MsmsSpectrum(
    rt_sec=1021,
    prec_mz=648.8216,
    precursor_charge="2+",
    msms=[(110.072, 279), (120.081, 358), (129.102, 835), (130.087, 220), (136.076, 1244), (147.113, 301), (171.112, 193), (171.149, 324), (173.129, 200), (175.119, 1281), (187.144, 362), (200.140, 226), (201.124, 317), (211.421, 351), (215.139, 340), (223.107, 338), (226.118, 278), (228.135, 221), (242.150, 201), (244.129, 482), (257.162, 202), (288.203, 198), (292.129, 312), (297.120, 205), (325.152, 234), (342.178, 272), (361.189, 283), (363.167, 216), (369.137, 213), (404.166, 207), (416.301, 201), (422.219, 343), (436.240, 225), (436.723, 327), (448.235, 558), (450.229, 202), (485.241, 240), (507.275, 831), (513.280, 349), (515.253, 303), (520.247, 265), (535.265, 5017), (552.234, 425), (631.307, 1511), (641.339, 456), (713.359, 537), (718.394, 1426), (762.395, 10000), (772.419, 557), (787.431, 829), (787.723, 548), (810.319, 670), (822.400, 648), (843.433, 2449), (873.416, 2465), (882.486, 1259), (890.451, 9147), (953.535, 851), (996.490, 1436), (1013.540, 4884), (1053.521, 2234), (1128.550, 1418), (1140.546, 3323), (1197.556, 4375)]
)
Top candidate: VGSYQNISC(cam)IR
Reliability: firm, 99%
Modified residues: carbamidomethylation on C9 | Monoisotopic mass: 1295.6292 Da | Precursor error: -0.4 ppm | Share of listed intensity explained: 61% | Cleavages seen: 9 of 10 | Protein match: tRNA (guanine-N(7)-)-methyltransferase (PPAR00522_LOCUS3003, A0A7S0YB59) | Precursor neutral mass: 1295.629 Da | Order not fixed by the main ion series: N6-I7
What each peak is:
129.102,a2
136.076,imm Y
173.129,int IS-CO
175.119,y1
200.140,int NI-CO
201.124,int IS
226.118,b3-H2O
228.135,int NI
244.129,b3
288.203,y2
292.129,int YQ
436.723,y7-H2O 2+
448.235,y3
535.265,y4
762.395,y6
873.416,y7-NH3
890.451,y7
1053.521,y8
1140.546,y9
1197.556,y10

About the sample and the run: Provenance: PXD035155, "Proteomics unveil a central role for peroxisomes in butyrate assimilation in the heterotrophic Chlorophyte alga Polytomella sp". Material from Polytomella sp. SAG 198.80 was analysed. The peptides come from proteins digested with trypsin. Run on Q Exactive HF.